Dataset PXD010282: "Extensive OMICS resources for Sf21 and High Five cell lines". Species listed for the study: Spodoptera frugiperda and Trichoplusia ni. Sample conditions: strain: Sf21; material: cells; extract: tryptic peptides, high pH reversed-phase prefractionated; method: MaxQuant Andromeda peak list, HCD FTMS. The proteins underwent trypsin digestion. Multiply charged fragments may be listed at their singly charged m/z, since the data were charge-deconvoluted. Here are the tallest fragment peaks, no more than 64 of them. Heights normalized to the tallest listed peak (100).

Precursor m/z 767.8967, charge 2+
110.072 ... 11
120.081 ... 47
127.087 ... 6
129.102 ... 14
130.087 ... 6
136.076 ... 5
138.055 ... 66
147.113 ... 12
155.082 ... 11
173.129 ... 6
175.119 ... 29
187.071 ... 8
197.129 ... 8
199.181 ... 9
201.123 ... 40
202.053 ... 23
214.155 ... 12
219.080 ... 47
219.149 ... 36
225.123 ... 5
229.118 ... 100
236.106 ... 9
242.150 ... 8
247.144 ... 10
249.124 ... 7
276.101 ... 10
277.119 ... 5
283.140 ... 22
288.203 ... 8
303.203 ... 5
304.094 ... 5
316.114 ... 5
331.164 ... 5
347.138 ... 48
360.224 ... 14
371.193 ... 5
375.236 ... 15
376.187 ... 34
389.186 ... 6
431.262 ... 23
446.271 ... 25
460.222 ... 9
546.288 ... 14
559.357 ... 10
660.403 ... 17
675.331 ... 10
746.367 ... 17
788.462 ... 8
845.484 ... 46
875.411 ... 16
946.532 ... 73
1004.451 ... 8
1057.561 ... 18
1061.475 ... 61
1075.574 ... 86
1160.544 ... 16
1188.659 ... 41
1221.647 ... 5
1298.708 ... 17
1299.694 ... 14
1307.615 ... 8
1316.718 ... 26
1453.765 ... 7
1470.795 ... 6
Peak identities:
| m/z | ion |
|---|---|
| 1075.574 | y(10) |
| 946.532 | y(9) |
| 347.138 | b(3) |
| 219.080 | b(2) |
| 845.484 | y(8) |
| 1188.659 | y(11) |
| 201.123 | int(SL) |
| 175.119 | y(1) |
| 1316.718 | y(12) |
| 446.271 | y(4) |
| 283.140 | b(3)-CH4SO |
| 1057.561 | y(10)-H2O |
| 660.403 | y(6) |
| 1298.708 | y(12)-H2O |
| 375.236 | y(3) |
| 1299.694 | y(12)-NH3 |
| 214.155 | int(QL-CO) |
| 155.082 | b(2)-CH4SO |
| 559.357 | y(5) |
| 276.101 | int(M[+15.9949]Q) |
| 460.222 | b(4) |
| 242.150 | int(QL) |
| 788.462 | y(7) |
| 288.203 | y(2) |
| 389.186 | int(M[+15.9949]QL) |
| 173.129 | int(SL-CO) |
| 371.193 | int(QLE) |
Assignment: AM[+15.9949]QLETGQTIASLR
Assignment confidence: firm, 99%
Chemical formula: C63H111N19O23S
Matched intensity: 50%
Bonds covered: 12 of 13
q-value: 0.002
Measured neutral mass: 1533.779 Da